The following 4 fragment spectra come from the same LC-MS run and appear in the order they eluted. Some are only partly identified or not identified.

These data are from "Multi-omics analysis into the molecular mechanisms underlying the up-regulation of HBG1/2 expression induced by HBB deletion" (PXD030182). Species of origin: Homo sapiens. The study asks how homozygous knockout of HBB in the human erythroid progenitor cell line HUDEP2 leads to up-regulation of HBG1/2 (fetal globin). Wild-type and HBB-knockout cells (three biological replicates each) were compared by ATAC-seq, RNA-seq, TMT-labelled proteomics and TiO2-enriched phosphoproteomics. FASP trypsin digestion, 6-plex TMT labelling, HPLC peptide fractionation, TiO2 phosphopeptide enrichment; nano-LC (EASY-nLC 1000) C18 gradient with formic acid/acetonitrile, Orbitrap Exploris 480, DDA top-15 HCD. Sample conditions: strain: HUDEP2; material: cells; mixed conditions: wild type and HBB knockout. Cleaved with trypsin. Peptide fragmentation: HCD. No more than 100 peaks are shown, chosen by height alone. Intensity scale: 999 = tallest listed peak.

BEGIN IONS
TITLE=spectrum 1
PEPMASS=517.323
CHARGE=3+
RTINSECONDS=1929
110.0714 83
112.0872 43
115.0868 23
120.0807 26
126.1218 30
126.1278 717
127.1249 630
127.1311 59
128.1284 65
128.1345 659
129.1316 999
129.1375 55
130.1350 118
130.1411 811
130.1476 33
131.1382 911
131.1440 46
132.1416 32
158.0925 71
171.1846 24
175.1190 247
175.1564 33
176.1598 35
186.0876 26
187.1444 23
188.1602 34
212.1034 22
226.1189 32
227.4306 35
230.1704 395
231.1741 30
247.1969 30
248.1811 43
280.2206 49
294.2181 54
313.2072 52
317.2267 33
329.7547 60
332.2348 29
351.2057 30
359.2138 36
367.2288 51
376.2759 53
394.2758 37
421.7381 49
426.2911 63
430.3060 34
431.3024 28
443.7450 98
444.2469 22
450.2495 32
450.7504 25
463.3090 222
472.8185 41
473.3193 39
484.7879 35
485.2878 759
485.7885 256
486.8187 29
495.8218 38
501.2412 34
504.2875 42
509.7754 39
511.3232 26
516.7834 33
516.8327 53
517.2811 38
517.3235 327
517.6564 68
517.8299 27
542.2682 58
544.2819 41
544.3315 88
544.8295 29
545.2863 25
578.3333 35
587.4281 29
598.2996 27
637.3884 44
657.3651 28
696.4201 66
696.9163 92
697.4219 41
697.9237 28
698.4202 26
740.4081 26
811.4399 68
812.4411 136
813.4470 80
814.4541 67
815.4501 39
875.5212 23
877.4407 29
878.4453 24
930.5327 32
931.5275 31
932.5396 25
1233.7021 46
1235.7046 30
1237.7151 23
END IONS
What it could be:
- [TMT6plex]-K[TMT6plex]VTGQN[Deamidated]SK[TMT6plex] (prob. 0.85)
Taxon: Homo sapiens
Order not fixed by the main ion series: V2-T3, G4-Q5
What each peak is:
126.1218	tag reporter
126.1278	tag reporter
127.1249	tag reporter
127.1311	tag reporter
128.1284	tag reporter
128.1345	tag reporter
129.1316	tag reporter
129.1375	tag reporter
130.1350	tag reporter
130.1411	tag reporter
130.1476	tag reporter
131.1382	tag reporter
131.1440	tag reporter
132.1416	tag reporter isotope
230.1704	cleaved tag
231.1741	cleaved tag isotope
294.2181	b(1)++
376.2759	y(1)
394.2758	b(3)++
463.3090	y(2)
486.8187	b(5)++
511.3232	prec-H2O+++
517.3235	prec+++
517.6564	prec+++ isotope
544.3315	b(6)++
544.8295	b(6)++ isotope
578.3333	y(3)
587.4281	b(1)

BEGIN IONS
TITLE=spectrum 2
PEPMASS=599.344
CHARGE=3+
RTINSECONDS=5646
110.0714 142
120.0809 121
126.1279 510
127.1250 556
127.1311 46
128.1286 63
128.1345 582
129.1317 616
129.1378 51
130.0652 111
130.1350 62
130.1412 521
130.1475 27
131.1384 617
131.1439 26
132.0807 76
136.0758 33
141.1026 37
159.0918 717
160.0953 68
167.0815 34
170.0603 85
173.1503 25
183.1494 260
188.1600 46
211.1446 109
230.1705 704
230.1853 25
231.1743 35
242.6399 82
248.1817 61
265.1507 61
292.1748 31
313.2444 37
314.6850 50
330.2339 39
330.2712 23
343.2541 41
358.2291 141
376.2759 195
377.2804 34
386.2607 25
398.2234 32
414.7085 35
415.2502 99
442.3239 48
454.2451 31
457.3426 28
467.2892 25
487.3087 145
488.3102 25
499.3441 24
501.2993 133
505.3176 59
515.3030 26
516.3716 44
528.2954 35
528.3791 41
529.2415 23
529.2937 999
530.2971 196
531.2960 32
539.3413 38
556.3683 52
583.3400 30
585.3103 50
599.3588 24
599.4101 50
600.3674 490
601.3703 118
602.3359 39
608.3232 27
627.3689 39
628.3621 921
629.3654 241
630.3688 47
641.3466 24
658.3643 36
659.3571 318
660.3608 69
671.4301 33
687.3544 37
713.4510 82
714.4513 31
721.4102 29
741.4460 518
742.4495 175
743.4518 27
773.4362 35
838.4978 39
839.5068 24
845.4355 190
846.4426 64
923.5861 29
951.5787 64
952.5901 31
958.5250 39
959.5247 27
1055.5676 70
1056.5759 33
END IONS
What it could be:
- [TMT6plex]-QGNVLPLWGN[Ammonia-loss]EK[TMT6plex] (prob. 0.75)
What each peak is:
126.1279	tag reporter
127.1250	tag reporter
127.1311	tag reporter
128.1286	tag reporter
128.1345	tag reporter
129.1317	tag reporter
129.1378	tag reporter
130.1350	tag reporter
130.1412	tag reporter
130.1475	tag reporter
131.1384	tag reporter
131.1439	tag reporter
159.0918	imm. W
160.0953	imm. W isotope
183.1494	internal-LP-CO
211.1446	internal-LP
230.1705	cleaved tag
231.1743	cleaved tag isotope
330.2339	a(1)
358.2291	b(1)
376.2759	y(1)
377.2804	y(1) isotope
398.2234	b(2)-NH3
414.7085	y(5)-NH3++
415.2502	b(2)
454.2451	internal-PLWG
487.3087	y(2)-H2O
488.3102	y(2)-H2O isotope
501.2993	a(3)
505.3176	y(2)
528.2954	y(7)++
529.2937	b(3)
530.2971	b(3) isotope
531.2960	b(3) 2nd isotope
585.3103	y(3)-NH3
600.3674	a(4)
601.3703	a(4) isotope
602.3359	y(3)
628.3621	b(4)
629.3654	b(4) isotope
630.3688	b(4) 2nd isotope
641.3466	y(4)-H2O
659.3571	y(4)
660.3608	y(4) isotope
713.4510	a(5)
714.4513	a(5) isotope
741.4460	b(5)
742.4495	b(5) isotope
743.4518	b(5) 2nd isotope
838.4978	b(6)
839.5068	b(6) isotope
845.4355	y(5)
846.4426	y(5) isotope
923.5861	a(7)
951.5787	b(7)
952.5901	b(7) isotope
958.5250	y(6)
959.5247	y(6) isotope
1055.5676	y(7)
1056.5759	y(7) isotope

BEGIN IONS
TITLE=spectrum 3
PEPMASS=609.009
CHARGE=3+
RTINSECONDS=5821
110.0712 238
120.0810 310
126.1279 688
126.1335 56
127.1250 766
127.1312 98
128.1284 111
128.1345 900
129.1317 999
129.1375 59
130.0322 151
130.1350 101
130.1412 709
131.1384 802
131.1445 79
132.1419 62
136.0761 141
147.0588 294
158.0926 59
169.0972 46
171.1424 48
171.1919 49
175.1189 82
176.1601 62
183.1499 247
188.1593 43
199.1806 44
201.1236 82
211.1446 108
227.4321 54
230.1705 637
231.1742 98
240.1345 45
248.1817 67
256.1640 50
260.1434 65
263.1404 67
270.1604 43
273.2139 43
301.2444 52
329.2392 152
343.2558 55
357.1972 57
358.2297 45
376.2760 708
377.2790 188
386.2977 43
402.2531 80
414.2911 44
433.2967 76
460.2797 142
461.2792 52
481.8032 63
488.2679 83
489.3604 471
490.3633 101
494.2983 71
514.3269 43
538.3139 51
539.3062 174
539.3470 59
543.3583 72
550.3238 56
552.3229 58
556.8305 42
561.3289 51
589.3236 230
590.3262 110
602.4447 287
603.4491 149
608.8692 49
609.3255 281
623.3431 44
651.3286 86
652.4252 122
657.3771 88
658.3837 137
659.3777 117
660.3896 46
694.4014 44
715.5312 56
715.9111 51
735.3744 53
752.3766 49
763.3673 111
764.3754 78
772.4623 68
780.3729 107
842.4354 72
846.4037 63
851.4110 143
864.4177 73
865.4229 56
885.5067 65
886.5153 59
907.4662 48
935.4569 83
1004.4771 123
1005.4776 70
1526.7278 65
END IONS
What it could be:
- [+229.1629]-VMEC[+71.0371]TAC[+71.0371]IIIK[+229.1629] picked at isotope +1 (prob. 0.90)
Taxon: Homo sapiens
What each peak is:
126.1279	tag reporter
126.1335	tag reporter
127.1250	tag reporter
127.1312	tag reporter
128.1284	tag reporter
128.1345	tag reporter
129.1317	tag reporter
129.1375	tag reporter
130.1350	tag reporter
130.1412	tag reporter
131.1384	tag reporter
131.1445	tag reporter
132.1419	tag reporter isotope
230.1705	cleaved tag
231.1742	cleaved tag isotope
301.2444	a(1)
329.2392	b(1)
376.2760	y(1)
377.2790	y(1) isotope
460.2797	b(2)
461.2792	b(2) isotope
489.3604	y(2)
490.3633	y(2) isotope
561.3289	a(3)
589.3236	b(3)
590.3262	b(3) isotope
602.4447	y(3)
603.4491	y(3) isotope
715.5312	y(4)
735.3744	a(4)
763.3673	b(4)
764.3754	b(4) isotope
846.4037	b(5)-H2O
864.4177	b(5)
865.4229	b(5) isotope
935.4569	b(6)

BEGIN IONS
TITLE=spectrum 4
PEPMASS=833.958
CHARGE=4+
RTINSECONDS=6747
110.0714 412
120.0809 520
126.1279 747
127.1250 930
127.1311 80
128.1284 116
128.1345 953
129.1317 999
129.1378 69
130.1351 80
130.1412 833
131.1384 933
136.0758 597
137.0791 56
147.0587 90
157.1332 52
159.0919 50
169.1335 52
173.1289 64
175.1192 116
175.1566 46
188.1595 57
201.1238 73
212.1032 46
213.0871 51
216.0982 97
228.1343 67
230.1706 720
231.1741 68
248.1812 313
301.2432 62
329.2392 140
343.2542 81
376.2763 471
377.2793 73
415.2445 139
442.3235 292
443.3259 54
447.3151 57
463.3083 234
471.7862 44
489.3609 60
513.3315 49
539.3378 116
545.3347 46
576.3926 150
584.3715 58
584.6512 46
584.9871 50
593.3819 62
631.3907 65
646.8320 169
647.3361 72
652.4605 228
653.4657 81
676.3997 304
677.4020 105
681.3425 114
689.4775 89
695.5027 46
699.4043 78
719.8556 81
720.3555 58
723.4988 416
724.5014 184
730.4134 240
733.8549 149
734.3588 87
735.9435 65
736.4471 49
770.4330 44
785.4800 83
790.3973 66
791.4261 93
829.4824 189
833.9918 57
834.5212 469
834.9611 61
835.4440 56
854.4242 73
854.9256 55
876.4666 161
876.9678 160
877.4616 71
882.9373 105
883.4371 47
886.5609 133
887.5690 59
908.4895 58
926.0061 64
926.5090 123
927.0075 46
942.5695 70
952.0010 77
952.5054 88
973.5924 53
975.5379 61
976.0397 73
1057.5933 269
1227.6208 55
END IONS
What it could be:
- [TMT6plex]-VLPLAYSQETVSFYEDLK[TMT6plex]N[Deamidated]HYK[TMT6plex] (prob. 0.99)
Taxon: Homo sapiens
Order not fixed by the main ion series: P3-L4, Q8-V11, F13-D16, L17-K18
What each peak is:
110.0714	imm. H
120.0809	imm. F
126.1279	tag reporter
127.1250	tag reporter
127.1311	tag reporter
128.1284	tag reporter
128.1345	tag reporter
129.1317	tag reporter
129.1378	tag reporter
130.1351	tag reporter
130.1412	tag reporter
131.1384	tag reporter
136.0758	imm. Y
137.0791	imm. Y isotope
230.1706	cleaved tag
231.1741	cleaved tag isotope
301.2432	a(1)
329.2392	b(1)
376.2763	y(1)
377.2793	y(1) isotope
442.3235	b(2)
443.3259	b(2) isotope
539.3378	y(2)
631.3907	y(6)++
652.4605	b(4)
653.4657	b(4) isotope
676.3997	y(3)
677.4020	y(3) isotope
695.5027	a(5)
723.4988	b(5)
724.5014	b(5) isotope
791.4261	y(4)
886.5609	b(6)
887.5690	b(6) isotope
908.4895	y(10)++
952.0010	y(11)++
952.5054	y(11)++ isotope
973.5924	b(7)